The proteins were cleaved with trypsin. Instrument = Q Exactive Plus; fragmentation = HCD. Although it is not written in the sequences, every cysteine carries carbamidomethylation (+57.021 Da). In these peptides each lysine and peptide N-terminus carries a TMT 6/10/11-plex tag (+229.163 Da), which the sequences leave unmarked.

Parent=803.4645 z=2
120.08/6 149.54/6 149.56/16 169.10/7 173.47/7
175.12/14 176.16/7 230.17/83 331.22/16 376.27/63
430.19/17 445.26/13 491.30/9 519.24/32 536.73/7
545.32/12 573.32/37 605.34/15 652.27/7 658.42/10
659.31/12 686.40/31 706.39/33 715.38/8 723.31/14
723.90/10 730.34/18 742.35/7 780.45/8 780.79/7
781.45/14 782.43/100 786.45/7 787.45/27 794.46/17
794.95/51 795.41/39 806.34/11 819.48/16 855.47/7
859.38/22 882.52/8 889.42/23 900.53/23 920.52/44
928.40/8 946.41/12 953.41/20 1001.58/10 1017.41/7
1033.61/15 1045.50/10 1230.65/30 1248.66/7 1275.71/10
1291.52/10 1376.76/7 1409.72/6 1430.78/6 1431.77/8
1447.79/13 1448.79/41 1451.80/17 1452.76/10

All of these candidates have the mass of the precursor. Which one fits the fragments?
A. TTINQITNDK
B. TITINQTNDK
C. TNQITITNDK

(C)
Matching the b and y ions to the spectrum gives 11 for A, 9 for B and 16 for C.

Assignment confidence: secure, 99%
Fragment matches: 230.17 [whole tag]; 376.27 [y(1)]; 794.95 [p-NH3^2+]; 920.52 [y(6)]; 573.32 [b(3)]; 706.39 [y(4)]; 686.40 [b(4)]; 1230.65 [b(9)]; 787.45 [b(5)]; 900.53 [b(6)]; 794.46 [p-H2O^2+]; 819.48 [y(5)]; 331.22 [b(1)]; 605.34 [y(3)]; 1033.61 [y(7)]; 445.26 [b(2)]; 545.32 [a(3)]; 1001.58 [b(7)]; 1275.71 [y(9)]; 491.30 [y(2)]; 882.52 [b(6)-H2O]
Probable co-eluting peptide: ECPNESCGAGVFM[+15.9949]ASM[+15.9949]QDR [z=3] - 175.12 [y(1)]; 519.24 [b(2)]; 652.27 [y(5)]; 723.31 [y(6)]; 730.34 [b(4)]; 859.38 [b(5)]; 946.41 [b(6)]; 1017.41 [y(8)]; 1291.52 [b(10)]